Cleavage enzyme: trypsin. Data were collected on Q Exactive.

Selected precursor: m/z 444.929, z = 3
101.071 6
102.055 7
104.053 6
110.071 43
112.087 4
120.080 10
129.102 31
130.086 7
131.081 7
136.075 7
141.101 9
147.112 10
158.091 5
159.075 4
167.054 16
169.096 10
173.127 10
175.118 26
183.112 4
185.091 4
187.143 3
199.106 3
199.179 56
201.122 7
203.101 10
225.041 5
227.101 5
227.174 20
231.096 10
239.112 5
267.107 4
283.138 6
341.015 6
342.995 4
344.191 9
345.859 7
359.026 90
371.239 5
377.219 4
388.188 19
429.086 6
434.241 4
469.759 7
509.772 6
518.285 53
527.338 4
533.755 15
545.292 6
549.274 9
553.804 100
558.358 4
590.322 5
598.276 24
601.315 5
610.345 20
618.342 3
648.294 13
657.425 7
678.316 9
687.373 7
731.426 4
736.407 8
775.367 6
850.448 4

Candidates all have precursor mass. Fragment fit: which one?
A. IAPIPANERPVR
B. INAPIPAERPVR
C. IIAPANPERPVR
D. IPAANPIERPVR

C, peptide IIAPANPERPVR. Matches among the b and y ions: 5 for A, 4 for B, 10 for C and 4 for D.

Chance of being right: 0.99
Annotated peaks: 102.06: immonium E, 112.09: immonium R-17, 158.09: y1-17, 175.12: y1, 199.18: a2, 227.17: b2, 283.14: internal-PAN, 345.86: y9^3, 371.24: y3, 377.22: y6^2, 434.24: y7^2, 469.76: y8^2, 509.77: y9-17^2, 518.29: y9^2, 527.34: y4, 545.29: y10-17^2, 553.80: y10^2, 610.35: y11^2, 736.41: y6-17, 850.45: y7-17